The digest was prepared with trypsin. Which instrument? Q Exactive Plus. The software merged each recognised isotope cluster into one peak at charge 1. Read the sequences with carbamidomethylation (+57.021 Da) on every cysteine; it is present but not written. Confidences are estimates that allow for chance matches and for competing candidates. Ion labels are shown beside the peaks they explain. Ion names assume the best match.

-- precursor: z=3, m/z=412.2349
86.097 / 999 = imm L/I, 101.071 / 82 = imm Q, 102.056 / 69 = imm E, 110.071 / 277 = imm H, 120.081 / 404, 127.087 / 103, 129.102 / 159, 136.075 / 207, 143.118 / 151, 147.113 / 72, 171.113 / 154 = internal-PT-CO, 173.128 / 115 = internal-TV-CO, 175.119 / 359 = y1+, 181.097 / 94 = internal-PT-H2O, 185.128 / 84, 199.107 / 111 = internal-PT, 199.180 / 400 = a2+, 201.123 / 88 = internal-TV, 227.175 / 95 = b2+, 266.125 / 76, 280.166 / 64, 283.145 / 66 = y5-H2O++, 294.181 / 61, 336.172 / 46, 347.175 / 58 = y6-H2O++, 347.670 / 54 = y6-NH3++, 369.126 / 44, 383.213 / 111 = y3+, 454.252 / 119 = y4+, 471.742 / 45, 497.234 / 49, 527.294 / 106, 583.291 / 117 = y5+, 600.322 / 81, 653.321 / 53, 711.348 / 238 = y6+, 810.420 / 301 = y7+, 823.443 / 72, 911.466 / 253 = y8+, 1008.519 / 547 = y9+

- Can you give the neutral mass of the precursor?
  1233.683 Da, obtained as 3 × (m/z − 1.00728).

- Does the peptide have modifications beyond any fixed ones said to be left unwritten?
  The answer is no.

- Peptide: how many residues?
  It contains 11 residues.

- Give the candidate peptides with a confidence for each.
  {"LLPTVQEAAHR": "99%"}